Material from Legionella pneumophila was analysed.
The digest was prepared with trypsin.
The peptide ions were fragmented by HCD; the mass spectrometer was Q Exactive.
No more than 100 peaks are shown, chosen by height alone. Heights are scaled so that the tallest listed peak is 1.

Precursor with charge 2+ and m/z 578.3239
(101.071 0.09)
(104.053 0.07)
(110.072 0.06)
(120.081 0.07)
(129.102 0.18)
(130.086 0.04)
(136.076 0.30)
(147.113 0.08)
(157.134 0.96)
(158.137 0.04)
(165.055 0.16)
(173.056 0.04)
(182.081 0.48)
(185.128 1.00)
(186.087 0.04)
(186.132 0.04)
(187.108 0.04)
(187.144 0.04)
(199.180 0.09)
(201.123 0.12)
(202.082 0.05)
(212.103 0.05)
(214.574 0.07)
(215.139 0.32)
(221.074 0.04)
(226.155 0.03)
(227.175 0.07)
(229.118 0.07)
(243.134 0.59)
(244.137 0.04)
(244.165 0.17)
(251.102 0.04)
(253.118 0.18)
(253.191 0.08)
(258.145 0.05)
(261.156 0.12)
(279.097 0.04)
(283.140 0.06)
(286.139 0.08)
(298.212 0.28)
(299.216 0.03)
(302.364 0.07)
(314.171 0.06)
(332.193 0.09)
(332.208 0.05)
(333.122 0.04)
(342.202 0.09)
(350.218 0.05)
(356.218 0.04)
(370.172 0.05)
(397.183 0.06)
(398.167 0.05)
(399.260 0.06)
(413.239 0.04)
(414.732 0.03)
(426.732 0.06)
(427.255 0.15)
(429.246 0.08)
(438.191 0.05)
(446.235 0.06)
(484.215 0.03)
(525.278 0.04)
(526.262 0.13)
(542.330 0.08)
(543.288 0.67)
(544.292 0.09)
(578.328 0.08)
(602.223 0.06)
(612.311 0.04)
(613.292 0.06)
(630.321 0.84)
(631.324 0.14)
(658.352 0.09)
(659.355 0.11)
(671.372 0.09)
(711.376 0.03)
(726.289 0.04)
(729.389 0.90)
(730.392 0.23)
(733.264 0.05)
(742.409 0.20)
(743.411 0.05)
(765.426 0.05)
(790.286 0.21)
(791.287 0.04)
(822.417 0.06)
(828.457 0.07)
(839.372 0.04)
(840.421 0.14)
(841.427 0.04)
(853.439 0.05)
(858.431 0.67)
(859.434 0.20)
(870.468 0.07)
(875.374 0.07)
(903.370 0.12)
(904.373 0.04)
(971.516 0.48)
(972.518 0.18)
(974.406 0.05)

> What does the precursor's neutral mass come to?
Multiplying (m/z − 1.00728) by 2 gives a neutral mass of 1154.633 Da.

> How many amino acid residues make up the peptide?
Number of residues: 11.

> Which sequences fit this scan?
  ALLEVSPNANK - secure

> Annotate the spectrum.
- 147.11: y_1
- 261.16: y_2
- 332.19: y_3
- 446.24: y_4
- 543.29: y_5
- 630.32: y_6
- 729.39: y_7
- 858.43: y_8
- 971.52: y_9
- 185.13: b_2
- 298.21: b_3
- 427.26: b_4
- 129.10: y_1-H2O
- 130.09: y_1-NH3
- 526.26: y_5-NH3
- 612.31: y_6-H2O
- 613.29: y_6-NH3
- 711.38: y_7-H2O
- 840.42: y_8-H2O
- 157.13: a_2
- 399.26: a_4
- 186.09: internal NA
- 187.11: internal VS
- 199.18: internal LL-CO
- 201.12: internal EV-CO
- 212.10: internal PN
- 215.14: internal LE-CO
- 227.18: internal LL
- 229.12: internal EV
- 243.13: internal LE
- 283.14: internal PNA
- 342.20: internal LEV
- 356.22: internal LLE
- 370.17: internal SPNA
- 397.18: internal PNAN
- 158.14: a_2 M+1
- 186.13: b_2 M+1
- 244.14: internal LE M+1
- 299.22: b_3 M+1
- 544.29: y_5 M+1
- 631.32: y_6 M+1
- 730.39: y_7 M+1
- 841.43: y_8-H2O M+1
- 859.43: y_8 M+1
- 972.52: y_9 M+1

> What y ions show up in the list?
y1, y2, y3, y4, y5, y6, y7, y8 and y9.

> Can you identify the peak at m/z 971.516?
The ion y_9 accounts for m/z 971.516: the last 9 residues (LEVSPNANK), charge 1+.

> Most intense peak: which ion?
The signal at m/z 185.128 corresponds to b_2, namely the first 2 residues (AL), charge 1+.

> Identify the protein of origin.
Co-chaperone protein DjlA (djlA, Q9X772), residues 234 to 244.